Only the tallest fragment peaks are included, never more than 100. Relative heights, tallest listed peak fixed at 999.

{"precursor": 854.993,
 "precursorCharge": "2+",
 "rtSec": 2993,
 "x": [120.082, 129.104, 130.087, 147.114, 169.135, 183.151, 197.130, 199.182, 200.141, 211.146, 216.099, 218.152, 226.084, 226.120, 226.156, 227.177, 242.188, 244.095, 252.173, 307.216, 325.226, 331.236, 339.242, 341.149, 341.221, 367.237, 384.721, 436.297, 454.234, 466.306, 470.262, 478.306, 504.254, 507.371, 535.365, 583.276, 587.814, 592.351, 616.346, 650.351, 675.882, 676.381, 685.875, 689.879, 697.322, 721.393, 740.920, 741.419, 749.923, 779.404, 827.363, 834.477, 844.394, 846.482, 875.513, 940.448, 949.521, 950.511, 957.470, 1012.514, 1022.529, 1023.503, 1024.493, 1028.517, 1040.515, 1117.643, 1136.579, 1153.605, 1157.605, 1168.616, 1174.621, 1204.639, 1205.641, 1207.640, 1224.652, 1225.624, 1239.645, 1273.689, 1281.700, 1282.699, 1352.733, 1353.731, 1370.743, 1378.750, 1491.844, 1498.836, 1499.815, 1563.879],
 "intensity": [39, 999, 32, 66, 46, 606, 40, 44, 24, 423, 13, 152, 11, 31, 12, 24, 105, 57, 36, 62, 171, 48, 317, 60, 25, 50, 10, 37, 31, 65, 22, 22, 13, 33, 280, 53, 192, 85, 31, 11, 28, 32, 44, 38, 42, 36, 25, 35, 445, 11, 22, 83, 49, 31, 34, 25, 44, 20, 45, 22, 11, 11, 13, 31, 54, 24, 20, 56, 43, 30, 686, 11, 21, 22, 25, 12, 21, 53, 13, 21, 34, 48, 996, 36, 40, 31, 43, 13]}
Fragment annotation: {"120.082": "F immonium", "129.104": "y1-H2O", "130.087": "y1-NH3", "147.114": "y1", "169.135": "internal-PV-CO", "183.151": "a2", "197.130": "internal-PV", "200.141": "y2-H2O", "211.146": "b2", "216.099": "internal-QD-CO", "218.152": "y2", "226.120": "internal-PQ", "226.156": "internal-KP", "242.188": "internal-IK", "244.095": "internal-QD", "325.226": "internal-KPV", "331.236": "y3", "339.242": "b3", "341.149": "internal-PQD", "436.297": "b4", "454.234": "internal-PQDL", "478.306": "y4", "507.371": "a5", "535.365": "b5", "583.276": "internal-PQDLE", "587.814": "y10++", "592.351": "y5", "616.346": "b11++", "685.875": "y12++", "689.879": "b12++", "697.322": "internal-PQDLEN", "721.393": "y6", "740.920": "y13-H2O++", "741.419": "y13-H2O++ isotope", "749.923": "y13++", "834.477": "y7", "846.482": "precursor-NH3++", "875.513": "b8", "1117.643": "b10", "1174.621": "y10", "1273.689": "y11", "1352.733": "y12-H2O", "1353.731": "y12-H2O isotope", "1370.743": "y12", "1378.750": "b12", "1491.844": "b13", "1498.836": "y13"}
Rank 1: PIKPVPQDLENFIAK
Conf.: 0.99
Modified residues: none; Elemental formula: C80H129N19O22; Calculated mass: 1707.9560 Da; Matched intensity: 86%; Cleavages seen: 11 of 14; From protein: UDP-glucuronosyltransferase 3A2 (UGT3A2, Q3SY77); Protein's organism: Homo sapiens; Observed mass: 1707.971 Da; Residues the ladder does not order: P1-I2, P6-D8

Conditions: Sample from Homo sapiens. The digest was prepared with trypsin. Ion dissociation was performed by HCD.